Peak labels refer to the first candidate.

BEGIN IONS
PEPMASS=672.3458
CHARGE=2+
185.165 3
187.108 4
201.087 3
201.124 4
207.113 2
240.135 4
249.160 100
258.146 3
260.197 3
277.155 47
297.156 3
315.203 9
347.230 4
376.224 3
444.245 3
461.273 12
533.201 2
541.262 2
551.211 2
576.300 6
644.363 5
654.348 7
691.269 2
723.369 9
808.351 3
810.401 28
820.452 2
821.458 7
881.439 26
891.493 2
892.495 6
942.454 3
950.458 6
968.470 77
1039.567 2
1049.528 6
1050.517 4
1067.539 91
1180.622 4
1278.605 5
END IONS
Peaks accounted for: 260.197 -> y2; 347.230 -> y3; 461.273 -> y4; 576.300 -> y5; 723.369 -> y6; 810.401 -> y7; 881.439 -> y8; 968.470 -> y9; 1067.539 -> y10; 1180.622 -> y11; 277.155 -> b2; 376.224 -> b3; 444.245 -> y4-NH3; 950.458 -> y9-H2O; 1049.528 -> y10-H2O; 1050.517 -> y10-NH3; 249.160 -> a2; 187.108 -> VS internal; 201.124 -> SI internal; 240.135 -> VSA-H2O internal; 258.146 -> VSA internal
Call: YIVSASFDNSIK
How sure: 0.99
Could also be: none
PTMs: none
Molecular formula: C61H94N14O20
Monoisotopic mass: 1342.6769 Da
Share of listed intensity explained: 86%
Backbone bonds with an ion: 10 of 11
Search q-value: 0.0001
From protein: Ribosome assembly protein 4 (RSA4, P25382)
Protein's organism: Saccharomyces cerevisiae

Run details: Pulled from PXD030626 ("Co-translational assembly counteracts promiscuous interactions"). Source species: Saccharomyces cerevisiae. The sample: material: affinity pull-down eluate. The protease here was trypsin. Instrument: Orbitrap Fusion Lumos. Fragments with a clear isotope pattern were recalculated as singly charged ions.